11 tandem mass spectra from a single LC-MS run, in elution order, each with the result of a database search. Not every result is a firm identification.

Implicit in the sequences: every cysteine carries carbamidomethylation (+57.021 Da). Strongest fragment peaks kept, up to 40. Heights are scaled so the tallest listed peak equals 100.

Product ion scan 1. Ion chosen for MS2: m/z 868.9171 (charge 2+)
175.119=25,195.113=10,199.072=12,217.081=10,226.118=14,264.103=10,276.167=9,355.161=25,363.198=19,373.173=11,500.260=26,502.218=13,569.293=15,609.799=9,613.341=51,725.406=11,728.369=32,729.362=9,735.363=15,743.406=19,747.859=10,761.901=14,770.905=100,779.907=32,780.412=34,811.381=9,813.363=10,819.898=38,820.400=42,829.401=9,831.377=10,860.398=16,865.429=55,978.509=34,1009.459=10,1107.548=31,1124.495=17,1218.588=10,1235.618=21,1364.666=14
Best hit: (+27.99)-SKEEQELHDIHSTR, 0.90
Chemical formula: C71H113N23O28
Precursor mass error: +4.1 ppm
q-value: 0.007
Fragment ions:
175.119=25 (y1),195.113=10 (n/a),199.072=12 (n/a),217.081=10 (n/a),226.118=14 (b2-H2O),264.103=10 (n/a),276.167=9 (y2),355.161=25 (b3-H2O),363.198=19 (y3),373.173=11 (b3),500.260=26 (y4),502.218=13 (b4),569.293=15 (n/a),609.799=9 (y10-NH3(2+)),613.341=51 (y5),725.406=11 (n/a),728.369=32 (y6),729.362=9 (n/a),735.363=15 (n/a),743.406=19 (n/a),747.859=10 (n/a),761.901=14 (n/a),770.905=100 (n/a),779.907=32 (n/a),780.412=34 (n/a),811.381=9 (n/a),813.363=10 (n/a),819.898=38 (n/a),820.400=42 (n/a),829.401=9 (n/a),831.377=10 (n/a),860.398=16 (prec-NH3(2+)),865.429=55 (y7),978.509=34 (y8),1009.459=10 (b8),1107.548=31 (y9),1124.495=17 (b9),1218.588=10 (y10-NH3),1235.618=21 (y10),1364.666=14 (y11)

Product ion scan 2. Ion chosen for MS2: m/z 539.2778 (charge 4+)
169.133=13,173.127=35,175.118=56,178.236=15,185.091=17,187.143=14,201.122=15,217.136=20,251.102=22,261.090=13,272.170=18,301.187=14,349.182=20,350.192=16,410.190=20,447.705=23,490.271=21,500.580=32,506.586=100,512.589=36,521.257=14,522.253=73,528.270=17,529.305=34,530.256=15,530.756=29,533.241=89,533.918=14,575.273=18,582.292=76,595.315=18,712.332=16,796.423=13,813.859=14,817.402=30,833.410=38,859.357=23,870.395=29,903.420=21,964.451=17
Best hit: MLYRDCARPPPPPLQADR with an M+1 precursor, 0.50
Fragment ions:
169.133=13 (n/a),173.127=35 (n/a),175.118=56 (y1),178.236=15 (n/a),185.091=17 (n/a),187.143=14 (n/a),201.122=15 (n/a),217.136=20 (a2),251.102=22 (n/a),261.090=13 (n/a),272.170=18 (n/a),301.187=14 (n/a),349.182=20 (n/a),350.192=16 (y6(2+)),410.190=20 (n/a),447.705=23 (n/a),490.271=21 (n/a),500.580=32 (n/a),506.586=100 (n/a),512.589=36 (n/a),521.257=14 (n/a),522.253=73 (n/a),528.270=17 (n/a),529.305=34 (n/a),530.256=15 (n/a),530.756=29 (n/a),533.241=89 (n/a),533.918=14 (n/a),575.273=18 (n/a),582.292=76 (n/a),595.315=18 (n/a),712.332=16 (n/a),796.423=13 (y7),813.859=14 (n/a),817.402=30 (n/a),833.410=38 (n/a),859.357=23 (n/a),870.395=29 (n/a),903.420=21 (n/a),964.451=17 (n/a)

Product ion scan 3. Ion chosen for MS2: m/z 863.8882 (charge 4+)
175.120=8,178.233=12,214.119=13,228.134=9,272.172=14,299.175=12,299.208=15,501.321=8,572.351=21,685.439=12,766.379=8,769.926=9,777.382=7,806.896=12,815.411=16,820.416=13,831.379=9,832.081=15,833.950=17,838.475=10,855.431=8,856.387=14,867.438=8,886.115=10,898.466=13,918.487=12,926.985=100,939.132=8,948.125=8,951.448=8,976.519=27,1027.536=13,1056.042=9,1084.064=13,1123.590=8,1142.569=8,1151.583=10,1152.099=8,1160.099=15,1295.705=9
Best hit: VGGLAS(+79.97)GTGS(+79.97)ATS(+79.97)GGTVGEQSRPGAQEQLATKPR, 0.20; VGGLAS(+79.97)GT(+79.97)GSATS(+79.97)GGTVGEQSRPGAQEQLATKPR, 0.10; VGGLAS(+79.97)GT(+79.97)GS(+79.97)ATSGGTVGEQSRPGAQEQLATKPR, 0.10; VGGLASGT(+79.97)GS(+79.97)ATS(+79.97)GGTVGEQSRPGAQEQLATKPR, 0.10
Fragment ions for the leading candidate:
175.120=8 (y1),178.233=12 (n/a),214.119=13 (b3),228.134=9 (internal-GGL),272.172=14 (y2),299.175=12 (n/a),299.208=15 (n/a),501.321=8 (n/a),572.351=21 (y5),685.439=12 (y6),766.379=8 (n/a),769.926=9 (y14(2+)),777.382=7 (n/a),806.896=12 (n/a),815.411=16 (n/a),820.416=13 (n/a),831.379=9 (n/a),832.081=15 (n/a),833.950=17 (y15(2+)),838.475=10 (n/a),855.431=8 (n/a),856.387=14 (n/a),867.438=8 (n/a),886.115=10 (n/a),898.466=13 (y16(2+)),918.487=12 (n/a),926.985=100 (y17(2+)),939.132=8 (n/a),948.125=8 (n/a),951.448=8 (n/a),976.519=27 (y18(2+)),1027.536=13 (n/a),1056.042=9 (n/a),1084.064=13 (y21(2+)),1123.590=8 (n/a),1142.569=8 (n/a),1151.583=10 (n/a),1152.099=8 (n/a),1160.099=15 (n/a),1295.705=9 (y12)

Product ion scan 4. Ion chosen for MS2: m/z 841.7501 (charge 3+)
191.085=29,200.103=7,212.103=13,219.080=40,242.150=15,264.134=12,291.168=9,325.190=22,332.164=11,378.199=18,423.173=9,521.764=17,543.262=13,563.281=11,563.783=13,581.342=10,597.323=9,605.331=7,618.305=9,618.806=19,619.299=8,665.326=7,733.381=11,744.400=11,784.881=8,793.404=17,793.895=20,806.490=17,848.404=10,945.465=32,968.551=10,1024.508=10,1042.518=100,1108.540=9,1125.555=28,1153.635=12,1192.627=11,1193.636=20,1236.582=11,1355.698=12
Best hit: SGSTSPYLKSMLQTPPDQNLSGSK, 0.90
Chemical formula: C107H175N29O39S
Precursor mass error: -1.5 ppm
Termini: one end was not made by the enzyme
Fragment ions:
191.085=29 (internal-SM-CO),200.103=7 (n/a),212.103=13 (n/a),219.080=40 (internal-SM),242.150=15 (internal-LQ),264.134=12 (n/a),291.168=9 (y3),325.190=22 (n/a),332.164=11 (internal-SML),378.199=18 (y4),423.173=9 (n/a),521.764=17 (y10(2+)),543.262=13 (n/a),563.281=11 (y11-H2O(2+)),563.783=13 (y11-H2O(2+) 13C),581.342=10 (n/a),597.323=9 (n/a),605.331=7 (y6),618.305=9 (b12-NH3(2+)),618.806=19 (n/a),619.299=8 (n/a),665.326=7 (internal-PPDQNL),733.381=11 (y7),744.400=11 (n/a),784.881=8 (n/a),793.404=17 (n/a),793.895=20 (n/a),806.490=17 (n/a),848.404=10 (y8),945.465=32 (y9),968.551=10 (n/a),1024.508=10 (y10-H2O),1042.518=100 (y10),1108.540=9 (b21-NH3(2+)),1125.555=28 (y11-H2O),1153.635=12 (n/a),1192.627=11 (n/a),1193.636=20 (n/a),1236.582=11 (n/a),1355.698=12 (n/a)

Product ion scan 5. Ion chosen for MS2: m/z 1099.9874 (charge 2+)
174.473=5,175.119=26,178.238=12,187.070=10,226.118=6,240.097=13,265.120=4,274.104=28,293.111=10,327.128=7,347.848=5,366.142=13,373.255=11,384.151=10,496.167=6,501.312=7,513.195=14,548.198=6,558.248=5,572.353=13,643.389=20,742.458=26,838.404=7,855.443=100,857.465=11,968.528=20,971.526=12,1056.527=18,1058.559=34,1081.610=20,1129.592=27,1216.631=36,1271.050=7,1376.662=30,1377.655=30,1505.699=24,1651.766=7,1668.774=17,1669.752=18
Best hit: EQSGEYECSASNDVAAQVVR, 0.75
Fragment ions:
174.473=5 (n/a),175.119=26 (y1),178.238=12 (n/a),187.070=10 (internal-GE),226.118=6 (n/a),240.097=13 (b2-H2O),265.120=4 (internal-EY-CO),274.104=28 (internal-SGE),293.111=10 (internal-EY),327.128=7 (b3-H2O),347.848=5 (n/a),366.142=13 (n/a),373.255=11 (y3),384.151=10 (b4-H2O),496.167=6 (n/a),501.312=7 (y4),513.195=14 (b5-H2O),548.198=6 (n/a),558.248=5 (n/a),572.353=13 (y5),643.389=20 (y6),742.458=26 (y7),838.404=7 (n/a),855.443=100 (n/a),857.465=11 (n/a),968.528=20 (n/a),971.526=12 (y9),1056.527=18 (n/a),1058.559=34 (y10),1081.610=20 (n/a),1129.592=27 (y11),1216.631=36 (y12),1271.050=7 (n/a),1376.662=30 (y13),1377.655=30 (y13 13C),1505.699=24 (y14),1651.766=7 (n/a),1668.774=17 (y15),1669.752=18 (n/a)

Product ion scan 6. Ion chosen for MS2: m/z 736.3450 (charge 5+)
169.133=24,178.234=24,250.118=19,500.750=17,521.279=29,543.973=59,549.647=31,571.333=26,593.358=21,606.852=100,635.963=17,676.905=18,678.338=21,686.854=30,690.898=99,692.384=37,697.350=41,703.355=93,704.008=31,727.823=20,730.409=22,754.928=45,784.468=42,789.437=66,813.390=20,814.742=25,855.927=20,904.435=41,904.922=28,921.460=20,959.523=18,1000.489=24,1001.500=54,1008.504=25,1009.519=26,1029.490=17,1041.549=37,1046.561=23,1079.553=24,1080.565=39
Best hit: AQGIRPRPPPAAPAQS(+79.97)PPQS(+79.97)PAHS(+79.97)PPGSPVHTHI, 0.55
Fragment ions:
169.133=24 (n/a),178.234=24 (n/a),250.118=19 (n/a),500.750=17 (n/a),521.279=29 (y10(2+)),543.973=59 (n/a),549.647=31 (n/a),571.333=26 (b11(2+)),593.358=21 (n/a),606.852=100 (b12(2+)),635.963=17 (n/a),676.905=18 (n/a),678.338=21 (n/a),686.854=30 (n/a),690.898=99 (b14(2+)),692.384=37 (n/a),697.350=41 (n/a),703.355=93 (n/a),704.008=31 (n/a),727.823=20 (n/a),730.409=22 (n/a),754.928=45 (b15(2+)),784.468=42 (n/a),789.437=66 (b16-H3PO4(2+)),813.390=20 (n/a),814.742=25 (n/a),855.927=20 (n/a),904.435=41 (n/a),904.922=28 (n/a),921.460=20 (n/a),959.523=18 (n/a),1000.489=24 (n/a),1001.500=54 (n/a),1008.504=25 (n/a),1009.519=26 (n/a),1029.490=17 (n/a),1041.549=37 (y10),1046.561=23 (n/a),1079.553=24 (n/a),1080.565=39 (n/a)

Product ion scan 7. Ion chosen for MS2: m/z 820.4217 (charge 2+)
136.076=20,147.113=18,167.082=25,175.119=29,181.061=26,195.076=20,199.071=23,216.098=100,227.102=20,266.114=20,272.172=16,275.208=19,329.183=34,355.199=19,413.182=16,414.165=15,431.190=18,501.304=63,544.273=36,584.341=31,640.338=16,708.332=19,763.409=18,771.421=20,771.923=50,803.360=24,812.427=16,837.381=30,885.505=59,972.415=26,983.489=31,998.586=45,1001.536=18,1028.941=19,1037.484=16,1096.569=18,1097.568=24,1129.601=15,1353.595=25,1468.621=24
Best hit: SQTNLITTVT(+79.97)PEKK, 0.95
Chemical formula: C67H119N18O27P
Precursor mass error: +3.6 ppm
Termini: one end was not made by the enzyme
Fragment ions:
136.076=20 (n/a),147.113=18 (y1),167.082=25 (n/a),175.119=29 (n/a),181.061=26 (n/a),195.076=20 (n/a),199.071=23 (b2-NH3),216.098=100 (b2),227.102=20 (internal-PE),266.114=20 (n/a),272.172=16 (n/a),275.208=19 (y2),329.183=34 (internal-TNL),355.199=19 (internal-PEK),413.182=16 (b4-H2O),414.165=15 (b4-NH3),431.190=18 (b4),501.304=63 (y4),544.273=36 (b5),584.341=31 (y5-H3PO4),640.338=16 (b6-NH3),708.332=19 (n/a),763.409=18 (n/a),771.421=20 (prec-H3PO4(2+)),771.923=50 (n/a),803.360=24 (n/a),812.427=16 (n/a),837.381=30 (n/a),885.505=59 (y8-H3PO4),972.415=26 (n/a),983.489=31 (y8),998.586=45 (y9-H3PO4),1001.536=18 (n/a),1028.941=19 (n/a),1037.484=16 (n/a),1096.569=18 (y9),1097.568=24 (y9 13C),1129.601=15 (n/a),1353.595=25 (n/a),1468.621=24 (n/a)

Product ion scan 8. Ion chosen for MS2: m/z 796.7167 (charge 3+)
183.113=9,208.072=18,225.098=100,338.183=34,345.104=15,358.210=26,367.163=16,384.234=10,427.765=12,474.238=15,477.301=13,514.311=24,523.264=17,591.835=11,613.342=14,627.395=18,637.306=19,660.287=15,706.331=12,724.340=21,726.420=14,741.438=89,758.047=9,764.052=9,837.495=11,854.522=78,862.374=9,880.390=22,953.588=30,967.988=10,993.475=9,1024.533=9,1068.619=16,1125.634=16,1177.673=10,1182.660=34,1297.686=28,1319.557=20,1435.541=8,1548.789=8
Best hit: SHLGQNSSS(+79.97)LN(+0.98)GGDVINLRPNK, 0.90
Chemical formula: C95H159N32O38P
Precursor mass error: +2.2 ppm
Fragment ions:
183.113=9 (n/a),208.072=18 (n/a),225.098=100 (b2),338.183=34 (b3),345.104=15 (internal-N(+0.98)GGD),358.210=26 (y3),367.163=16 (n/a),384.234=10 (internal-NLR),427.765=12 (y7(2+)),474.238=15 (n/a),477.301=13 (y8(2+)),514.311=24 (y4),523.264=17 (b5),591.835=11 (y11(2+)),613.342=14 (n/a),627.395=18 (y5),637.306=19 (b6),660.287=15 (n/a),706.331=12 (b7-H2O),724.340=21 (b7),726.420=14 (n/a),741.438=89 (y6),758.047=9 (n/a),764.052=9 (prec-H3PO4(3+)),837.495=11 (y7-NH3),854.522=78 (y7),862.374=9 (n/a),880.390=22 (b9-H3PO4),953.588=30 (y8),967.988=10 (n/a),993.475=9 (b10-H3PO4),1024.533=9 (n/a),1068.619=16 (y9),1125.634=16 (y10),1177.673=10 (n/a),1182.660=34 (y11),1297.686=28 (y12),1319.557=20 (n/a),1435.541=8 (b14),1548.789=8 (n/a)

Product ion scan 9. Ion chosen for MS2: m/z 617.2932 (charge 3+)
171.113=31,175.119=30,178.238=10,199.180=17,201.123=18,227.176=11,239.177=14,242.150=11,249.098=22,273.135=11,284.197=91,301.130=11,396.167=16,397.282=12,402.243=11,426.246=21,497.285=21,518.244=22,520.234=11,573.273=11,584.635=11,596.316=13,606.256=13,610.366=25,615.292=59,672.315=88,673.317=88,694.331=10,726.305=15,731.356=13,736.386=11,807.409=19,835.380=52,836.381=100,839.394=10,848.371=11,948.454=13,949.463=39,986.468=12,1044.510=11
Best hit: HYSRS(+79.97)WDNILAPGPR with an M+1 precursor, 0.55; HYS(+79.97)RSWDNILAPGPR with an M+1 precursor, 0.35
Fragment ions for the leading candidate:
171.113=31 (n/a),175.119=30 (y1),178.238=10 (n/a),199.180=17 (n/a),201.123=18 (n/a),227.176=11 (n/a),239.177=14 (n/a),242.150=11 (n/a),249.098=22 (n/a),273.135=11 (a2),284.197=91 (n/a),301.130=11 (b2),396.167=16 (n/a),397.282=12 (n/a),402.243=11 (n/a),426.246=21 (y4),497.285=21 (y5),518.244=22 (n/a),520.234=11 (n/a),573.273=11 (n/a),584.635=11 (n/a),596.316=13 (n/a),606.256=13 (n/a),610.366=25 (y6),615.292=59 (n/a),672.315=88 (n/a),673.317=88 (n/a),694.331=10 (n/a),726.305=15 (n/a),731.356=13 (y12(2+)),736.386=11 (n/a),807.409=19 (y14-H3PO4(2+)),835.380=52 (n/a),836.381=100 (n/a),839.394=10 (n/a),848.371=11 (n/a),948.454=13 (n/a),949.463=39 (n/a),986.468=12 (n/a),1044.510=11 (n/a)

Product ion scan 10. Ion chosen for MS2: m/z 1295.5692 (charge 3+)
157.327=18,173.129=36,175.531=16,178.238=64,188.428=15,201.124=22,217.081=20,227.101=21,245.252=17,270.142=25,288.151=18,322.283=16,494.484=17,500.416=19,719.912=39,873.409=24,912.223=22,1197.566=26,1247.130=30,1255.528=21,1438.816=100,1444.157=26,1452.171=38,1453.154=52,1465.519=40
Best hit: TVSET(+79.97)PAVPPVSEDEDDDDDAT(+79.97)PPPVIAPRPEHTK with an M+1 precursor, 0.25; TVS(+79.97)ETPAVPPVSEDEDDDDDAT(+79.97)PPPVIAPRPEHTK with an M+1 precursor, 0.10; TVSETPAVPPVS(+79.97)EDEDDDDDAT(+79.97)PPPVIAPRPEHTK with an M+1 precursor, 0.10; TVSET(+79.97)PAVPPVS(+79.97)EDEDDDDDATPPPVIAPRPEHTK with an M+1 precursor, 0.05
Fragment ions for the leading candidate:
157.327=18 (n/a),173.129=36 (a2),175.531=16 (n/a),178.238=64 (n/a),188.428=15 (n/a),201.124=22 (b2),217.081=20 (n/a),227.101=21 (n/a),245.252=17 (n/a),270.142=25 (b3-H2O),288.151=18 (b3),322.283=16 (n/a),494.484=17 (n/a),500.416=19 (n/a),719.912=39 (y13(2+)),873.409=24 (n/a),912.223=22 (n/a),1197.566=26 (n/a),1247.130=30 (n/a),1255.528=21 (y22(2+)),1438.816=100 (y13),1444.157=26 (n/a),1452.171=38 (n/a),1453.154=52 (n/a),1465.519=40 (n/a)

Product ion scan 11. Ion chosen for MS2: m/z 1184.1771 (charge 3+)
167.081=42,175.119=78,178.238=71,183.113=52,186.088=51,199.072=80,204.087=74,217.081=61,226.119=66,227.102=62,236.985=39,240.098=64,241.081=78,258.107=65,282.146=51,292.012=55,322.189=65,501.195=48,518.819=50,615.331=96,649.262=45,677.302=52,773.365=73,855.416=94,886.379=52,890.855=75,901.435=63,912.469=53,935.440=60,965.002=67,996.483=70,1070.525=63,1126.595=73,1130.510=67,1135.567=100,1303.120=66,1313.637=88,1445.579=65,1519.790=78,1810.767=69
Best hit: unidentified

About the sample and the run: The sample was taken from Mus musculus. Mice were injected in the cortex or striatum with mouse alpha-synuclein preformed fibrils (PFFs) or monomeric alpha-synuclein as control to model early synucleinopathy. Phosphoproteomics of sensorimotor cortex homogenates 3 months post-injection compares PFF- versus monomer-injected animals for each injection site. The sample: strain: C57; material: sensorimotor cortex homogenate; treatment: monomeric alpha-synuclein (control); time: 3 months post-injection; extract: phosphopeptide enrichment (PolyMAC). The sample was digested using trypsin. Peptides were fragmented with HCD and the spectra were recorded on Orbitrap Fusion Lumos.